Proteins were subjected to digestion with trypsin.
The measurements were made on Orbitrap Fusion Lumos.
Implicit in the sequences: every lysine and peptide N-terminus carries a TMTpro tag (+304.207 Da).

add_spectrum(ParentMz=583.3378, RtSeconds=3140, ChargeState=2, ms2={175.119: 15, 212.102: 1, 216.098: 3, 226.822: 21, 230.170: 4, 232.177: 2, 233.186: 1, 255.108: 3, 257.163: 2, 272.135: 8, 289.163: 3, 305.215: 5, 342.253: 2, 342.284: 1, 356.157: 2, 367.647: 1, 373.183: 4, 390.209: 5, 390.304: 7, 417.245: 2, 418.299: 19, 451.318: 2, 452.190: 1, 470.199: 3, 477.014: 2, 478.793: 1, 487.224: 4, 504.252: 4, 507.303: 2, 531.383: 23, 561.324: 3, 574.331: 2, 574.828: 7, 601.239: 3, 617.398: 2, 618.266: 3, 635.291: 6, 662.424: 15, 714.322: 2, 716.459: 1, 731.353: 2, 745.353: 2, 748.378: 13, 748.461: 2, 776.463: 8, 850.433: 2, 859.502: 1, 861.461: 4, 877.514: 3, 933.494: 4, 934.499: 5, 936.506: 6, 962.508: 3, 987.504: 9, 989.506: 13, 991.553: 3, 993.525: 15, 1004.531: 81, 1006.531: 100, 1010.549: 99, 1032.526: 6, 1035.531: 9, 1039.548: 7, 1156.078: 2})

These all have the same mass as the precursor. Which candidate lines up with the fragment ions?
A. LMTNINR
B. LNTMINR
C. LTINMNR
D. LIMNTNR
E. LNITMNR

D fits best.

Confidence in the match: 99%
Fragment matches: y1 +R (175.119); y2 +N (289.163); y3 +T (390.209); y4 +N (504.252); y5 +M (635.291); y6 +I (748.378); b1 +L (418.299); b2 +I (531.383); b3 +M (662.424); b4 +N (776.463); b5 +T (877.514); b6 +N (991.553); y2-NH3 (272.135); y3-NH3 (373.183); y4-NH3 (487.224); y5-NH3 (618.266); y6-NH3 (731.353); b5-H2O (859.502); a1 (390.304); prec-H2O(2+) (574.331); prec-NH3(2+) (574.828); tag ion (305.215)